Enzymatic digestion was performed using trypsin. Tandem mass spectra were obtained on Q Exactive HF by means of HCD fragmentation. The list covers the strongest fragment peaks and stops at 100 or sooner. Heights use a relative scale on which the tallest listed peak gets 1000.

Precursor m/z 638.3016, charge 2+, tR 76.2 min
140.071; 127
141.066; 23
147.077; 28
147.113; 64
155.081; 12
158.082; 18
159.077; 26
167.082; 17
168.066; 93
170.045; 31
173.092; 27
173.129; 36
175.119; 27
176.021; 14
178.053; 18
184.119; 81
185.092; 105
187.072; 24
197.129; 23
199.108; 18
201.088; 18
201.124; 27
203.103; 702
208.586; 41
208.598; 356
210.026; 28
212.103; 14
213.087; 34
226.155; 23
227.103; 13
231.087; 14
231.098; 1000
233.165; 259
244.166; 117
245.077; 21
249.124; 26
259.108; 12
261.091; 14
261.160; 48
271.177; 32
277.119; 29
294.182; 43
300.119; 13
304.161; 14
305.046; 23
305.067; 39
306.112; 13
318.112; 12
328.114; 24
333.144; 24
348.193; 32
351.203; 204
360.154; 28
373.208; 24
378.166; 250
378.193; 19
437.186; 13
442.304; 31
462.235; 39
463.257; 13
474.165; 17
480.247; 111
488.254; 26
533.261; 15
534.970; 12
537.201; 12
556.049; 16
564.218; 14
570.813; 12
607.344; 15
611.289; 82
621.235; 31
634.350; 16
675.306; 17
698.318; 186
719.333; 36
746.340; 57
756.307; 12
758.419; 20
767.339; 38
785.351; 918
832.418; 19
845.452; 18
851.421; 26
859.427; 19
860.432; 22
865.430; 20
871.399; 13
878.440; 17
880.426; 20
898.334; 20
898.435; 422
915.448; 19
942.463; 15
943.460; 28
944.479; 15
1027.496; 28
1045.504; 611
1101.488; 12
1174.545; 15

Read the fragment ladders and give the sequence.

Precursor m/z 638.3016, charge 2+, neutral mass 1274.589 Da.

The y series goes from the C-terminus, and its starting value is water plus a proton (19.018):
y1 147.113: +128.095 = K
y2 294.182: +147.069 = F
y3 351.203: +57.021 = G
y4 480.247: +129.044 = E
y5 611.289: +131.042 = M
y6 698.318: +87.029 = S
y7 785.351: +87.033 = S
y8 898.435: +113.084 = L/I
y9 1045.504: +147.069 = F
y10 1174.545: +129.041 = E
Last y ion to whole peptide (MH+): 101.05 = T

b-ion series, N-terminus onward, starting at 1.007 (a proton):
b2 231.098: +230.091 = a gap, perhaps E + T, or M + V
b3 378.166: +147.068 = F

With a calculated mass of 1274.585 Da, TEFISSMEGFK is the matched peptide. The steps do not tell L from I, so the letters chosen there are not shown by the ladders.

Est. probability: 99%
Fragment matches: 147.113 [y1] | 159.077 [EG-CO internal] | 173.129 [IS-CO internal] | 187.072 [EG internal] | 201.124 [IS internal] | 203.103 [a2] | 213.087 [b2-H2O] | 231.098 [b2] | 233.165 [FI-CO internal] | 249.124 [EF-CO internal] | 259.108 [EF-H2O internal] | 261.091 [ME internal] | 261.160 [FI internal] | 277.119 [EF internal] | 294.182 [y2] | 306.112 [SSM internal] | 318.112 [MEG internal] | 348.193 [FIS internal] | 351.203 [y3] | 360.154 [b3-H2O] | 378.166 [b3] | 462.235 [y4-H2O] | 480.247 [y4] | 611.289 [y5] | 698.318 [y6] | 767.339 [y7-H2O] | 785.351 [y7] | 880.426 [y8-H2O] | 898.435 [y8] | 1027.496 [y9-H2O] | 1045.504 [y9] | 1174.545 [y10]